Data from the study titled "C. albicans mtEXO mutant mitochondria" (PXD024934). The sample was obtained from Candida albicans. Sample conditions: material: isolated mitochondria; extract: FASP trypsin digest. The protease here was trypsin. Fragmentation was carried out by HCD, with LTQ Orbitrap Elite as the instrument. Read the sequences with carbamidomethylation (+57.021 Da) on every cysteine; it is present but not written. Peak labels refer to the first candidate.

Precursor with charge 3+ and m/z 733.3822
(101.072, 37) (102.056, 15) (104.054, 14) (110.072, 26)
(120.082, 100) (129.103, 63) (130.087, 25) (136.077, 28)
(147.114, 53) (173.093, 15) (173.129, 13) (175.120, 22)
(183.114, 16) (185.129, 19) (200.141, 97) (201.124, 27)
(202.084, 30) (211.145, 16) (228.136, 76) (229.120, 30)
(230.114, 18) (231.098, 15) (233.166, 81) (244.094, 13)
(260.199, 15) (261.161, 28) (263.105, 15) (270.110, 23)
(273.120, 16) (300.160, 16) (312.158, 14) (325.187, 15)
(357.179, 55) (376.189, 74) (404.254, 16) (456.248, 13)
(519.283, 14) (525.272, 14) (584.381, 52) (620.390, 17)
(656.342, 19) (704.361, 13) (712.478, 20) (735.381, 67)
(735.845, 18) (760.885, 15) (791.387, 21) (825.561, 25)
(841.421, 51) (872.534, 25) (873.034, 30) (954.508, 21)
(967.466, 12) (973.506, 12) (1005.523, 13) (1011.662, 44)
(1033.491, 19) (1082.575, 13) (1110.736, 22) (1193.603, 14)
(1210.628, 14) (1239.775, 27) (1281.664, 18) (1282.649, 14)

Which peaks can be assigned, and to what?
F immonium 120.082
a2 233.166
b3 376.189
y1-H2O 129.103
y1 147.114
y8 841.421
Q immonium 101.072
b2 261.161
H immonium 110.072
y1-NH3 130.087
y9 954.508
y6 656.342
y12 1281.664
DLA internal 300.160
y4 404.254
y14-NH3²⁺ 760.885
y11 1210.628
y11-NH3 1193.603
y5 519.283
y10 1082.575

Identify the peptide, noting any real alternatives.
IFDLATQQAQQIGQHDSAVK
Assignment confidence: 99%

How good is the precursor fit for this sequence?
Using the theoretical m/z of 733.3782, one obtains an error of +5.5 ppm.